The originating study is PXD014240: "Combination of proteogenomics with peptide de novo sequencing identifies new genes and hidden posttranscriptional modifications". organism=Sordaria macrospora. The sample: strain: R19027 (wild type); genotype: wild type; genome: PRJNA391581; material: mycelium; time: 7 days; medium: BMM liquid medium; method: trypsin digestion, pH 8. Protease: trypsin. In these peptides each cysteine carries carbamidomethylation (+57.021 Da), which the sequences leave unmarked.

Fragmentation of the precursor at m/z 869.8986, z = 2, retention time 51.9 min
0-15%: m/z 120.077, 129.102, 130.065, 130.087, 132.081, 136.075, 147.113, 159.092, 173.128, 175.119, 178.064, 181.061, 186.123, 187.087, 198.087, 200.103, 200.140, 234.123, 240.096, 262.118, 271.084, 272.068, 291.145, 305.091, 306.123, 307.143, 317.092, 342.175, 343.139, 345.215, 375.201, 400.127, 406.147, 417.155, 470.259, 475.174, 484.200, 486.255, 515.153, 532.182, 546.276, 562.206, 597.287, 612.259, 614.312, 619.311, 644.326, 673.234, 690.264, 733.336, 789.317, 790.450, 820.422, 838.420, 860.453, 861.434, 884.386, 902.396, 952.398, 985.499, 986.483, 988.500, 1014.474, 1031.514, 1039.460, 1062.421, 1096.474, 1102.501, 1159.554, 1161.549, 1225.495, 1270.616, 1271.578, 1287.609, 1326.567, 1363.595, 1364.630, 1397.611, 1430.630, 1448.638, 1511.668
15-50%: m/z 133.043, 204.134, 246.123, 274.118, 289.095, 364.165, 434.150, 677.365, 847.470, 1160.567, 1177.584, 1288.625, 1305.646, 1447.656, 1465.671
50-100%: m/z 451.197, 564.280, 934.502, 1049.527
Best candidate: SWCQQDSGLLLSCGK
How sure: confident
Elemental formula: C72H115N21O25S2 | Calculated mass: 1737.7814 Da | Mass error: +0.7 ppm | Backbone bonds with an ion: 13 of 14 | Species: Sordaria macrospora | Neutral mass: 1737.783 Da | Termini: one end was not made by the enzyme
Peak identities:
451.197: y4
1049.527: y10
564.280: y5
934.502: y9
677.365: y6
274.118: b2
1177.584: y11
133.043: imm(C(cam))
364.165: y3
289.095: int. CQ
246.123: a2
1160.567: y11-17
847.470: y8
1465.671: y13
434.150: b3
1305.646: y12
204.134: y2
1447.656: y13-18
417.155: int. CQQ
790.450: y7
532.182: int. CQQD
129.102: y1-18
186.123: y2-18
147.113: y1
1448.638: y13-17
159.092: imm(W)
562.206: b4
305.091: int. SCG
1031.514: y10-18
1271.578: b11-17
733.336: y13^2
690.264: b5
644.326: y12-18^2
1062.421: b9
546.276: y5-18
673.234: b5-17
475.174: int. WCQ
130.087: y1-17